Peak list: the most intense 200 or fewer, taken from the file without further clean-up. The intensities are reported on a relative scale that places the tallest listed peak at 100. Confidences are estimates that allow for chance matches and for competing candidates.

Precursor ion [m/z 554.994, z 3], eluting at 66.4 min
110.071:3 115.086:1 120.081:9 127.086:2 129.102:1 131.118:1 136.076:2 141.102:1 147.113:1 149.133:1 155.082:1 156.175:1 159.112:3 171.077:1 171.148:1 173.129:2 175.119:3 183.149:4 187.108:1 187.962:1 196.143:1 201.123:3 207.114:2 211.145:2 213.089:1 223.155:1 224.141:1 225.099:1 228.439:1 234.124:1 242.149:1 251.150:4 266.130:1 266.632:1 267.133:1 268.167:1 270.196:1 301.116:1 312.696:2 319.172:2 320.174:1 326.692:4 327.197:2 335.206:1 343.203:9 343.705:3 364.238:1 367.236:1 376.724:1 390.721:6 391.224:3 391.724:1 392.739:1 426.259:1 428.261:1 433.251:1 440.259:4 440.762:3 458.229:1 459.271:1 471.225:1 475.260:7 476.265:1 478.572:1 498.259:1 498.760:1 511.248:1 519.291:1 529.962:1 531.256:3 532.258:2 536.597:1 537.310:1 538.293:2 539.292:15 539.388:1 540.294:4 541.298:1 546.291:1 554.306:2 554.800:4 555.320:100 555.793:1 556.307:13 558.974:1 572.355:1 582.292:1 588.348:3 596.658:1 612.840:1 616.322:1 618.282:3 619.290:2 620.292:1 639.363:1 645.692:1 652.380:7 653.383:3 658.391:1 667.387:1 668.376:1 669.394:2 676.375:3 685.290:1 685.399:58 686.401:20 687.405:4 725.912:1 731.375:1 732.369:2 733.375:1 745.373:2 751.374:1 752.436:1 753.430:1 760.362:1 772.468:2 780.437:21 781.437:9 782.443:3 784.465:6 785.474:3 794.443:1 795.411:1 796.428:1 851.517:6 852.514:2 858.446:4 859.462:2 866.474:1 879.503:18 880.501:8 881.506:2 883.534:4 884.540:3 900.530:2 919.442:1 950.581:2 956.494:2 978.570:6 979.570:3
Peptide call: RLPGDIQVVPIGVGSR
Estimated confidence: 99%
Mods: none
Chemical formula: C73H127N23O21
Calculated mass: 1661.9577 Da
Share of listed intensity explained: 52%
Order not fixed by the main ion series: R1-L2, P3-D5, G12-V13, G14-S15
Labelled peaks: 127.086 b2-NH3 2+, 155.082 internal PG, 175.119 y1, 183.149 internal LP-CO, 211.145 internal LP, 242.149 internal IQ, 268.167 internal LPG, 270.196 b2, 319.172 y3, 326.692 b6 2+, 327.197 b6 2+ M+1, 343.203 y7 2+, 343.705 y7 2+ M+1, 367.236 internal VPIG, 390.721 b7 2+, 391.224 b7 2+ M+1, 391.724 b7 2+ M+2, 392.739 y8 2+, 440.259 b8 2+, 440.762 b8 2+ M+1, 458.229 y5-NH3, 475.260 y5, 476.265 y5 M+1, 511.248 internal PGDIQ, 539.292 b5, 540.294 b5 M+1, 541.298 b5 M+2, 588.348 y6, 652.380 b6, 653.383 b6 M+1, 667.387 y7-H2O, 668.376 y7-NH3, 685.399 y7, 686.401 y7 M+1, 687.405 y7 M+2, 752.436 a7, 780.437 b7, 781.437 b7 M+1, 782.443 b7 M+2, 784.465 y8, 785.474 y8 M+1, 879.503 b8, 880.501 b8 M+1, 881.506 b8 M+2, 883.534 y9, 884.540 y9 M+1, 950.581 a9, 978.570 b9, 979.570 b9 M+1

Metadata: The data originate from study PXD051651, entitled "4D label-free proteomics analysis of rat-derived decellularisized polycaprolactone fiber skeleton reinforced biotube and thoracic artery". The sample was prepared from Rattus norvegicus. Digest: trypsin. The spectra come from Orbitrap Fusion, and fragmentation was by HCD.